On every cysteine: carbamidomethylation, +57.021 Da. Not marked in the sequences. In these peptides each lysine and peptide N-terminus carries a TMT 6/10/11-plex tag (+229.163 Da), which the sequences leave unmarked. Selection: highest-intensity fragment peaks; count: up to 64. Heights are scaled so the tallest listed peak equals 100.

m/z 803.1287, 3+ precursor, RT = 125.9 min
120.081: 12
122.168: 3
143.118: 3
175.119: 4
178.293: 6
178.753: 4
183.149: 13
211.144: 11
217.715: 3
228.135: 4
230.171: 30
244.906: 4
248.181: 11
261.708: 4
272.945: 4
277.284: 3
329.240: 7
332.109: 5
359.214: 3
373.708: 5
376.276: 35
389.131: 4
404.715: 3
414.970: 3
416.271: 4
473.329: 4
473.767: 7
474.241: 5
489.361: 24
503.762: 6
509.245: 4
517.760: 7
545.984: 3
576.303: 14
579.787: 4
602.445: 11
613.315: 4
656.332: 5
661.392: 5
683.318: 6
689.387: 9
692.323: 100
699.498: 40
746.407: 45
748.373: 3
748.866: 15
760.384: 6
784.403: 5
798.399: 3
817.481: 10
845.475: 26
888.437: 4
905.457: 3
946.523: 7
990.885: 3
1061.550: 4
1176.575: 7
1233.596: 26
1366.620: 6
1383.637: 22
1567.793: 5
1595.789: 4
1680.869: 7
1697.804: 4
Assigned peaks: 120.081 [immonium F], 183.149 [int(IP-28)], 211.144 [int(IP)], 230.171 [intact tag], 359.214 [b(1)], 376.276 [y(1)], 474.241 [b(2)], 489.361 [y(2)], 509.245 [b(6)-17^2], 517.760 [b(6)^2], 602.445 [y(3)], 613.315 [b(3)-17], 683.318 [b(9)-18^2], 692.323 [b(9)^2], 699.498 [y(4)], 748.866 [b(10)^2], 760.384 [b(4)-17], 798.399 [b(11)^2], 888.437 [b(5)-17], 1366.620 [b(9)-17], 1383.637 [b(9)], 1567.793 [a(11)], 1595.789 [b(11)]
Call: EDRFQEFSDIVIPLIK (confidence 99%)
Mods: only the fixed ones | Share of listed intensity explained: 56% | Protein match: Proteasome adapter and scaffold protein ECM29 (Ecpas, Q6PDI5) | Location: 1643-1658

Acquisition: The sample is from Mus musculus. Enzymatic digestion was performed using trypsin. The data come from Orbitrap Fusion Lumos.